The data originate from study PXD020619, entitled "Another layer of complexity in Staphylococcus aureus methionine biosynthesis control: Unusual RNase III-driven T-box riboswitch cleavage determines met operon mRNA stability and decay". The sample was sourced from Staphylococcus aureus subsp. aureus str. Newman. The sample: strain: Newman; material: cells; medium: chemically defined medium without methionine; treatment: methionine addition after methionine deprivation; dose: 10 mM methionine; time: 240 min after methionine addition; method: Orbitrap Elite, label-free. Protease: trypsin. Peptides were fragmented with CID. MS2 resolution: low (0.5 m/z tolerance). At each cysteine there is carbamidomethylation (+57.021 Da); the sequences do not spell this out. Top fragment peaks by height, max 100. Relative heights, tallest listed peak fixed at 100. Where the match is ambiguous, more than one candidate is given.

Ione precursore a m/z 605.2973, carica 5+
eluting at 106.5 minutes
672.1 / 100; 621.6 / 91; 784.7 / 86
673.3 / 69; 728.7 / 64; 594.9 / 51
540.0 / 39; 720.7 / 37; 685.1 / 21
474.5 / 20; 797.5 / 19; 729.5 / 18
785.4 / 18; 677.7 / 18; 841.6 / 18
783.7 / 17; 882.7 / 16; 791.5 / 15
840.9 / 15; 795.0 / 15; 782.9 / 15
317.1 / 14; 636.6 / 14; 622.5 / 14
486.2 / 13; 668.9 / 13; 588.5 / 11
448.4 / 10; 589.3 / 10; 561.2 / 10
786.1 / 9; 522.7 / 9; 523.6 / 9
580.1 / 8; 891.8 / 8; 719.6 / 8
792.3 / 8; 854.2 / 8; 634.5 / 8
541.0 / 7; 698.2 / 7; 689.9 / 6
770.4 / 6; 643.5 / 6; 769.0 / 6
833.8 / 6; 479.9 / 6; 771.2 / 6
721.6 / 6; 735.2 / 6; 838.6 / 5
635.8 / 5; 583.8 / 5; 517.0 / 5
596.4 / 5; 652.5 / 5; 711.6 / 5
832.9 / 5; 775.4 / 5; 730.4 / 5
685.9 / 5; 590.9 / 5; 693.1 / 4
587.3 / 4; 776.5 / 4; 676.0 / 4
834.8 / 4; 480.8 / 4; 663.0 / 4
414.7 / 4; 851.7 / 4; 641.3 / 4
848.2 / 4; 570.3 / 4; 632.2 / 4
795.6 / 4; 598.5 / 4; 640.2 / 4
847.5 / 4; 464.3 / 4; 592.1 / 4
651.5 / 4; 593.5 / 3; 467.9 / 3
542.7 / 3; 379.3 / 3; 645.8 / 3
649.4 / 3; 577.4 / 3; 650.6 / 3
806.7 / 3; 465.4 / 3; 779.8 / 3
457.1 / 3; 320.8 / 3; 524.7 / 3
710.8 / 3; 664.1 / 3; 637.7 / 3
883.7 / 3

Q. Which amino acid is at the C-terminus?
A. R = arginine.

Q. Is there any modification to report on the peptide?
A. No modification to report.

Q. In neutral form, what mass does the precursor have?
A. The expression (m/z − 1.00728) × 5 evaluates to 3021.450 Da.

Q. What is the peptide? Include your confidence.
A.
1. CGVFGIWNHPEAAQLTYMGLHSLQHR: 99%

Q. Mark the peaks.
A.
* 317.1 = b3
* 474.5 = y8(2+)
* 540.0 = y9(2+)
* 621.6 = y10(2+)
* 672.1 = y11(2+)
* 685.1 = b12(2+)
* 720.7 = b13(2+)
* 728.7 = y12(2+)
* 784.7 = b14(2+)
* 840.9 = b15(2+)
* 891.8 = b16(2+)

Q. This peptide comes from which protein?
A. Amidophosphoribosyltransferase (purF, P65831), residues 11 to 36.